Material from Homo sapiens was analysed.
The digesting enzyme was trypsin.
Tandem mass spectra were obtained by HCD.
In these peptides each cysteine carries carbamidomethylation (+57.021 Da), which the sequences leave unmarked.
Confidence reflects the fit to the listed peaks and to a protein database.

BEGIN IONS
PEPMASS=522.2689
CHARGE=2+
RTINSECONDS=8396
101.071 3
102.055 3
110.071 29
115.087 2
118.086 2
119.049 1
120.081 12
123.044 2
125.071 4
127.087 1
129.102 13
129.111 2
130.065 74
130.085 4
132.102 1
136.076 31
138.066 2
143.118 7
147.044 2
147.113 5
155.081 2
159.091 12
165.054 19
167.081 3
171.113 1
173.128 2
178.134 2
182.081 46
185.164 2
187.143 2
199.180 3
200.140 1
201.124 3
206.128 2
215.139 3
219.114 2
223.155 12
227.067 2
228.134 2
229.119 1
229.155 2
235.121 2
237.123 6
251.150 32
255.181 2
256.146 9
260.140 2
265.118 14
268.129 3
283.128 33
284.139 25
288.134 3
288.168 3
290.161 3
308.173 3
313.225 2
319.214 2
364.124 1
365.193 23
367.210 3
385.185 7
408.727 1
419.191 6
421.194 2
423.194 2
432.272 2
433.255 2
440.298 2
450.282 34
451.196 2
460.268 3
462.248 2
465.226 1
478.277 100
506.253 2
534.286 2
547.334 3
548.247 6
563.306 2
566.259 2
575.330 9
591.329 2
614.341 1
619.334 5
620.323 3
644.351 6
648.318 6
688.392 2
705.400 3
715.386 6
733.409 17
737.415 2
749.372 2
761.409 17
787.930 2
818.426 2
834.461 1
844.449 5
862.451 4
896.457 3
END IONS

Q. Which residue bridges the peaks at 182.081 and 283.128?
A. Measured gap 101.047 versus residue mass 101.048: a match to threonine (T).

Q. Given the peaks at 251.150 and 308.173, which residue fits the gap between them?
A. gap=57.023; residue=glycine (G); residue mass=57.021

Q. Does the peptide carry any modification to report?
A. Modifications to report: none.

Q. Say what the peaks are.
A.
- y1, 182.081
- y2, 283.128
- y4, 566.259
- b2, 251.150
- b3, 308.173
- b4, 365.193
- b5, 478.277
- b6, 575.330
- b6(2+), 288.168
- b7, 761.409
- b8, 862.451
- y2-H2O, 265.118
- y3-H2O, 451.196
- y4-H2O, 548.247
- b3-H2O, 290.161
- b5-H2O, 460.268
- b8-H2O, 844.449
- a2, 223.155
- a5, 450.282
- a6, 547.334
- a7, 733.409
- a8, 834.461
- internal LG-CO, 143.118
- internal LG, 171.113
- internal LGG, 228.134
- internal PW-CO, 256.146
- internal WT-CO, 260.140
- internal PW, 284.139
- internal WT, 288.134
- internal PWT, 385.185
- H immonium, 110.071
- Y immonium, 136.076
- W immonium, 159.091

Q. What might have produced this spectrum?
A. HLGGIPWTY (0.99)

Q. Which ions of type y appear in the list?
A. y1, y2 and y4.

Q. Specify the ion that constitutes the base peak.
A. m/z 478.277, ion b5, the first 5 residues (HLGGI), charge 1+.